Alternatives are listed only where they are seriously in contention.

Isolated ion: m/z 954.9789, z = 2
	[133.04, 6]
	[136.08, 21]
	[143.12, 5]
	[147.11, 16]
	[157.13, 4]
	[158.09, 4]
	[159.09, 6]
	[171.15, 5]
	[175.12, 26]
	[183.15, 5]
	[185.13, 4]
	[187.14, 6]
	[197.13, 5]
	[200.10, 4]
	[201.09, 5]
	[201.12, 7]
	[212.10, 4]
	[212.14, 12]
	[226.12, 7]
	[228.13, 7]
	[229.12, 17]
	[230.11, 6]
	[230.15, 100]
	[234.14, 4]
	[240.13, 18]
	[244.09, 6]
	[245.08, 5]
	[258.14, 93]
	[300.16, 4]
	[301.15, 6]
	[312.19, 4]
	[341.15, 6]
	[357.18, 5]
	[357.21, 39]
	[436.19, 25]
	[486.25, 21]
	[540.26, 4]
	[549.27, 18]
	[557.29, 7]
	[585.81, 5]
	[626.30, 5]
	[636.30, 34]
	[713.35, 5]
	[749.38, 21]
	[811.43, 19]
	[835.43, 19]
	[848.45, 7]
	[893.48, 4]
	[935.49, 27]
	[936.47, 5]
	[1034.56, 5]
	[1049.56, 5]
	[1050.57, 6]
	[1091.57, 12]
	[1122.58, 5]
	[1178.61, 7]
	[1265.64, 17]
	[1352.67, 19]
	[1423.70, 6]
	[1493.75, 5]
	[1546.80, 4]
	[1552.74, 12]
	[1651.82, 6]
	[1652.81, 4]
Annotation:
y1	147.11
y3	436.19
y4	549.27
y5	636.30
y6	749.38
y7	848.45
y8	935.49
y9	1034.56
y10	1091.57
y11	1178.61
y12	1265.64
y13	1352.67
y14	1423.70
y15	1552.74
y16	1651.82
b2	258.14
b3	357.21
b4	486.25
b5	557.29
b2-H2O	240.13
b7-H2O	713.35
a2	230.15
internal EA	201.09
internal LS	201.12
internal VE	229.12
internal VEA	300.16
immonium C(cam)	133.04
Call: (cam)-SLVEASSSGVSVLSLC(cam)EK
Posterior probability: 70%
Measured neutral mass: 1907.943 Da

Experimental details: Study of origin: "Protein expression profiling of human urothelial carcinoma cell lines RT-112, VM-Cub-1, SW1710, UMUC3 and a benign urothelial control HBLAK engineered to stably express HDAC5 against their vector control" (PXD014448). The sample originates from Homo sapiens. Recorded for this sample: strain: UM-UC-3; material: cultured cells; genotype: HDAC5 overexpression (lentiviral); health: urothelial carcinoma; medium: DMEM GlutaMAX with 10% fetal calf serum. The peptides come from proteins digested with trypsin. Run on Q Exactive, fragmented with HCD.